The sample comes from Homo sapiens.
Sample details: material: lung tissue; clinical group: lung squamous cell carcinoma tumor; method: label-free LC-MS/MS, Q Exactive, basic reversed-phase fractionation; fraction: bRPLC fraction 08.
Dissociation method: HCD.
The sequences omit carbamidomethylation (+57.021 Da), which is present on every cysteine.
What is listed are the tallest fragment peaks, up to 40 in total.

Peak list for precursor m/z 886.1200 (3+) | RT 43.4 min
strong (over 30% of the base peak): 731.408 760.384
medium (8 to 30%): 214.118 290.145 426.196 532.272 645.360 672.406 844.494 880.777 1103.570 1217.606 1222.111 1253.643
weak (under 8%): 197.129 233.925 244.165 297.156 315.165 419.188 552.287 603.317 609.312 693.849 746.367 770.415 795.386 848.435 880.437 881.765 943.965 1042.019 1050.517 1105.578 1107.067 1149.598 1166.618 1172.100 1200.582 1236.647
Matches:
#1 [Carbamyl]-AVTELGRPVAESWNSQKDILEDR, 0.99
PTMs: carbamylation on the N-terminus | Monoisotopic mass: 2655.3253 Da | Bonds covered: 14 of 22 | Neutral mass: 2655.338 Da | Stretches of unproven order: A1-V2, G6-R7, P8-E11, S15-K17, D22-R23
Annotation:
- 197.129: PV internal
- 214.118: b2
- 290.145: y2
- 297.156: b3-H2O
- 315.165: b3
- 419.188: y3
- 426.196: b4-H2O
- 532.272: y4
- 552.287: y9(2+)
- 609.312: y10(2+)
- 645.360: y5
- 760.384: y6
- 770.415: b7
- 880.437: precursor-NH3(3+)
- 943.965: y16(2+)
- 1042.019: y18-NH3(2+)
- 1050.517: y18(2+)
- 1103.570: y9
- 1107.067: y19(2+)
- 1149.598: b11-NH3
- 1166.618: b11
- 1200.582: y10-NH3
- 1217.606: y10
- 1222.111: y21(2+)
- 1253.643: b12